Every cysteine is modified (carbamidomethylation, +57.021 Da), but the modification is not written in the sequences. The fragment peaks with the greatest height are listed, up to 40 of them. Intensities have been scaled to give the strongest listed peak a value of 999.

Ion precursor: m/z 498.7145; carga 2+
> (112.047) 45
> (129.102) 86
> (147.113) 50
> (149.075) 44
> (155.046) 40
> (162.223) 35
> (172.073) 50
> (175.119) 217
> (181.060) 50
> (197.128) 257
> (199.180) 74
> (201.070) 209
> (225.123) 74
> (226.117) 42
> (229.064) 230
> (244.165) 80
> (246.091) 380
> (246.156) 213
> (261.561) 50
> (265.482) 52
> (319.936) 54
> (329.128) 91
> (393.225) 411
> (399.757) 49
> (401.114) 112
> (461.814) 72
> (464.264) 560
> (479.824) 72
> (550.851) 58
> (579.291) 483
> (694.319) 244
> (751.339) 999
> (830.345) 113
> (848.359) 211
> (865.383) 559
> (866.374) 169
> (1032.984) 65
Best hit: MNGDDAFAR
Confidence in the match: 0.99
Mods: none | Chemical formula: C40H61N13O15S
Ions assigned:
172.073 internal-NG
175.119 y1
229.064 b2-17
246.091 b2
246.156 y2
393.225 y3
401.114 b4-17
464.264 y4
579.291 y5
694.319 y6
751.339 y7
848.359 y8-17
865.383 y8

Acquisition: The biological material was derived from Homo sapiens. The sample was digested using trypsin. Fragmentation | HCD.